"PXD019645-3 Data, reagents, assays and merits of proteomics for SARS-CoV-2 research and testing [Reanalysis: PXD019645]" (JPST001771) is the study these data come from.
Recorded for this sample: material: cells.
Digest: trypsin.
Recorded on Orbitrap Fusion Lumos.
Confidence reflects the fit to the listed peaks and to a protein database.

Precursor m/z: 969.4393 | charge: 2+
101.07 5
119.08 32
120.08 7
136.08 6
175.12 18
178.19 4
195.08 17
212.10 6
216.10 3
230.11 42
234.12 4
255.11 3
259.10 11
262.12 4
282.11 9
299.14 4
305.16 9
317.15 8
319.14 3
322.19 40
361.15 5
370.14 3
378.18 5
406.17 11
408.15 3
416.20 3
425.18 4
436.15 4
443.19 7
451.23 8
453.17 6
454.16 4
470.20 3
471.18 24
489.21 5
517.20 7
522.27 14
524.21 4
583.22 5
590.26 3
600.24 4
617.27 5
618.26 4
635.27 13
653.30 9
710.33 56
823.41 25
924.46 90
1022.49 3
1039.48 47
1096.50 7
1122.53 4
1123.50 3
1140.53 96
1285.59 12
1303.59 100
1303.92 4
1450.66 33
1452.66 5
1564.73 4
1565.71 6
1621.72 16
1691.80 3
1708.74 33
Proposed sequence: TQSGNFYTDTLGMAEFR
Probability correct: 99%
Modified residues: none | Calculated mass: 1936.8625 Da | Precursor error: +0.8 ppm | Matched intensity: 83% | Cleavages seen: 15 of 16 | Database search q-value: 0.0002
Interpreted peaks:
101.07,immonium Q
120.08,immonium F
136.08,immonium Y
175.12,y1
212.10,b2-H2O
216.10,int QS
230.11,b2
234.12,int NF-CO
259.10,int SGN
262.12,int NF
299.14,b3-H2O
305.16,y2-NH3
317.15,b3
319.14,int GNF
322.19,y2
406.17,int SGNF
425.18,int NFY
451.23,y3
470.20,b5-H2O
471.18,b5-NH3
522.27,y4
617.27,b6-H2O
618.26,b6-NH3
635.27,b6
653.30,y5
710.33,y6
823.41,y7
924.46,y8
1039.48,y9
1122.53,y10-H2O
1123.50,y10-NH3
1140.53,y10
1285.59,b12
1303.59,y11
1450.66,y12
1564.73,y13
1621.72,y14
1708.74,y15